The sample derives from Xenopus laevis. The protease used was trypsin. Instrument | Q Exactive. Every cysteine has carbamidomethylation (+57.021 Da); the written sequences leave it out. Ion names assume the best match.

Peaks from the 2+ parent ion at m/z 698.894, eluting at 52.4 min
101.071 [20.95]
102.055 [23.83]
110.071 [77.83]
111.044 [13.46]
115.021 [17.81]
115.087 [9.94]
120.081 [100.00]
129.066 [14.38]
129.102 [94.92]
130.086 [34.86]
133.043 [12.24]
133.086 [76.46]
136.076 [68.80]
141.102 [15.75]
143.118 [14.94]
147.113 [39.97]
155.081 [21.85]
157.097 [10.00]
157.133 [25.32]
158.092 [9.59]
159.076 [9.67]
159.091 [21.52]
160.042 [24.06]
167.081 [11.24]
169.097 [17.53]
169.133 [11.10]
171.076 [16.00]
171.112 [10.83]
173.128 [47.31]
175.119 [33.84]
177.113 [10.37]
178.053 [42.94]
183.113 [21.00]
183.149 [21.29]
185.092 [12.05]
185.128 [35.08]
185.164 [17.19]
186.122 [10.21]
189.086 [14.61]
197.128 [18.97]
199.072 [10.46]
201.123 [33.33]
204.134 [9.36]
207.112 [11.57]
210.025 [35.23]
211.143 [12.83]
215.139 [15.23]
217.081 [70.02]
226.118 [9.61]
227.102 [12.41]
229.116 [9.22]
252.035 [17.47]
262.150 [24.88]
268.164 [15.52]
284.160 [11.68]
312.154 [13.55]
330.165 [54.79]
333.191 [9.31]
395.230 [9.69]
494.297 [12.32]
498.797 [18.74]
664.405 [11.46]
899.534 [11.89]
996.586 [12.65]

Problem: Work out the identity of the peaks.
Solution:
147.113  y1
333.191  y2
899.534  y8
996.586  y9
498.797  y9++
217.081  b2
330.165  b3
129.102  y1-H2O
130.086  y1-NH3
199.072  b2-H2O
312.154  b3-H2O
189.086  a2
159.091  Imm-W

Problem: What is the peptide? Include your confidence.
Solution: TDLAPPSLVVAWK
Conf.: confident
Other contenders: none found

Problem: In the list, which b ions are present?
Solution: b2 and b3.

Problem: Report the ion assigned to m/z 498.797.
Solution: m/z 498.797, ion y9++, the last 9 residues (PPSLVVAWK), charge 2+.

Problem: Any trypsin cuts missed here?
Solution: No site was missed.